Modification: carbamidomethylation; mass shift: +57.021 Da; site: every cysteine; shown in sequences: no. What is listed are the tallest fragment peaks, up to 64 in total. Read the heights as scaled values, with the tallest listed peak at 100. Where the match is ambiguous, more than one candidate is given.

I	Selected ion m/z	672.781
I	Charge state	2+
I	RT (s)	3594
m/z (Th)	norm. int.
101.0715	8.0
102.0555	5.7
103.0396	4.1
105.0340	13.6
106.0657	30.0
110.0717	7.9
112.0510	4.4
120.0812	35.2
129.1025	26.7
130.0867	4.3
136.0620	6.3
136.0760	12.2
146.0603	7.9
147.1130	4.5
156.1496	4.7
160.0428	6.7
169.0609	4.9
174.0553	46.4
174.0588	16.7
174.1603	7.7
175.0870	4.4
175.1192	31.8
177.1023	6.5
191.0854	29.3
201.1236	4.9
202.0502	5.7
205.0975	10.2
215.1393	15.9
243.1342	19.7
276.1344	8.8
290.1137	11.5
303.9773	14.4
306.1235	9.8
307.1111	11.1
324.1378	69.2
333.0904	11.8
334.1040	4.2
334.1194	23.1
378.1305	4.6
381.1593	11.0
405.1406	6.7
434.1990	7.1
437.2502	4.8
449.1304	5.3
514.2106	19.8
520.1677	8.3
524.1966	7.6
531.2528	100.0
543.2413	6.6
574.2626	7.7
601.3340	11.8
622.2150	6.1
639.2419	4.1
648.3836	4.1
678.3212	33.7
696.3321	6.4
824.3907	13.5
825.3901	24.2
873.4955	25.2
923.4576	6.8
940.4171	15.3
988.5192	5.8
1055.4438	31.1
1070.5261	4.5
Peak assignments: y1 +R = 175.1192 | y4 +GSD = 434.1990 | y5 +P = 531.2528 | y6 +F = 678.3212 | y7 +F = 825.3901 | y8 +D = 940.4171 | y9 +D = 1055.4438 | b2 +AW[Dioxidation] = 290.1137 | b3 +D = 405.1406 | b4 +D = 520.1677 | internal DDF = 378.1305 | internal W[Dioxidation]DD = 449.1304 | imm. F = 120.0812
Likeliest peptide: AW[Dioxidation]DDFFPGSDR - probable
Monoisotopic mass: 1343.5418 Da
Source protein: PRA1 family protein 3 (Arl6ip5, Q8R5J9)
Residues: 10-20
Protein's organism: Mus musculus
Neutral mass: 1343.547 Da

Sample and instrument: The analysed material came from Mus musculus. Recorded for this sample: material: brain hemisphere dissociated cells; genotype: wild type (R6/2 littermate); treatment: UV cross-linked (254 nm); extract: oligo(dT) pull-down of RNA-bound peptides; method: Q Exactive HF, C18 nanoLC, DDA. Proteolysis was carried out with trypsin. Fragmentation used: HCD.